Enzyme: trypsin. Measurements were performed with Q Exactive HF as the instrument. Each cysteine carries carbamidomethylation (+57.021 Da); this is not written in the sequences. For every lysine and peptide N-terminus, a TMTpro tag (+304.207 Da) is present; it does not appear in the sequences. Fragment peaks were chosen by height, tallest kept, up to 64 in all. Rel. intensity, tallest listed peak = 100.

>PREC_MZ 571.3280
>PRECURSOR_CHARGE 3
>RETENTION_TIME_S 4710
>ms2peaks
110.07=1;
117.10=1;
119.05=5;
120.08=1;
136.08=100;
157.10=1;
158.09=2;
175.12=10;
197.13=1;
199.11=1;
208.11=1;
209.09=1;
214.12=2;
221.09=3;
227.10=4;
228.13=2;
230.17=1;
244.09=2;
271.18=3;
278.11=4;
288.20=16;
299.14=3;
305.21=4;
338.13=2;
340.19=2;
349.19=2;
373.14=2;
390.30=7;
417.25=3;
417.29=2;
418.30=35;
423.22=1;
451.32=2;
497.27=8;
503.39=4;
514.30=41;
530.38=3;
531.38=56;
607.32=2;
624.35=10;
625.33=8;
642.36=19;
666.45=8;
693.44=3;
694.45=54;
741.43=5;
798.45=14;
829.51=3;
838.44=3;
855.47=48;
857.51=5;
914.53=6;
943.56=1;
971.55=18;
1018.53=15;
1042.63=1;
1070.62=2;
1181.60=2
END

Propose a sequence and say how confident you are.
1) LIYYGGVQPEIR, 99%

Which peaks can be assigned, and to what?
[(136.08, "imm Y"), (531.38, "b2"), (694.45, "b3"), (855.47, "y8"), (514.30, "y4"), (418.30, "b1"), (642.36, "y5"), (971.55, "b6"), (288.20, "y2"), (1018.53, "y9"), (798.45, "y7"), (624.35, "y5-18"), (175.12, "y1"), (625.33, "y5-17"), (666.45, "a3"), (497.27, "y4-17"), (390.30, "a1"), (914.53, "b5"), (857.51, "b4"), (741.43, "y6"), (503.39, "a2"), (227.10, "int. PE"), (305.21, "intact tag"), (278.11, "int. YGG"), (221.09, "int. YG"), (838.44, "y8-17"), (417.25, "y3"), (271.18, "y2-17"), (829.51, "a4"), (228.13, "int. VQ"), (214.12, "int. GGV"), (158.09, "y1-17"), (1181.60, "y10"), (340.19, "int. PEI"), (1070.62, "b7"), (157.10, "int. GV"), (199.11, "int. PE-28"), (1042.63, "a7"), (943.56, "a6"), (209.09, "int. PE-18")]

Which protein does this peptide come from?
Small G protein signaling modulator 1 (Sgsm1, A0A8I6A6E1), residues 612 to 623 (not unique: other genes encoding it, 1).

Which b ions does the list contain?
b1, b2, b3, b4, b5, b6 and b7.

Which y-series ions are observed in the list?
y1, y2, y3, y4, y5, y6, y7, y8, y9 and y10.

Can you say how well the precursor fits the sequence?
Error -0.5 ppm vs. calculated m/z 571.3283.